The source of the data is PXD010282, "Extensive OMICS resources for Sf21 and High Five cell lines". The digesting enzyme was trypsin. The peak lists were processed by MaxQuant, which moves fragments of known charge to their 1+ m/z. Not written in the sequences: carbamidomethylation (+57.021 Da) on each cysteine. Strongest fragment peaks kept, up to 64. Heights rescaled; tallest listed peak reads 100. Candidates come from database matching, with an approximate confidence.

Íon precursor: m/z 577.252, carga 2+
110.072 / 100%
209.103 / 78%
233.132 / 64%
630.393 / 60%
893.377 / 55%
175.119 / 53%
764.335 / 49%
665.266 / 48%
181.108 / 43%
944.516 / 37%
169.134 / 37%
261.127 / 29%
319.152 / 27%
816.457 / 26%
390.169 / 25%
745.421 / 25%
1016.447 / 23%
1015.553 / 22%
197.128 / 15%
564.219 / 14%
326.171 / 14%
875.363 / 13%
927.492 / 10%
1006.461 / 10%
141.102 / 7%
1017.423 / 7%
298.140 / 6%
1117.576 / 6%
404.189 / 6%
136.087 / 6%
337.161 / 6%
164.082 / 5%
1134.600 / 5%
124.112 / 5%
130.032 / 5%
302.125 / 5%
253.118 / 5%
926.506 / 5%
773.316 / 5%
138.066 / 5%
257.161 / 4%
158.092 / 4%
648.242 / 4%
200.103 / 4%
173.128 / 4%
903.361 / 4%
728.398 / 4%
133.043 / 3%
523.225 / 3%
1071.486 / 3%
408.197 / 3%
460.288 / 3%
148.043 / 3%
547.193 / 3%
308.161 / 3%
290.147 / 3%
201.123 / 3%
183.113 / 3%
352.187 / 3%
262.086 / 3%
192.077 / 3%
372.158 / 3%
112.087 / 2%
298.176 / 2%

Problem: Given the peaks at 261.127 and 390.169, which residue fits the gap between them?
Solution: The residue matching the gap of 129.042 is glutamate (E), residue mass 129.043.

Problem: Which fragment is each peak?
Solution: a2 233.132, y7 893.377, y1 175.119, y6 764.335, y5 665.266, b2 261.127, b3 390.169, b2-CH4SO 197.128, y4 564.219, b3-CH4SO 326.171, y7-H2O 875.363, y8 1006.461, y3 404.189, y1-NH3 158.092, y5-NH3 648.242, immonium C(cam) 133.043, y4-NH3 547.193, y2 290.147, b3-H2O 372.158, immonium R-NH3 112.087

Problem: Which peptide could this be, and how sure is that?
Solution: M[Oxidation]LEVTCNDR
ID confidence: near certain
Other possibilities: none close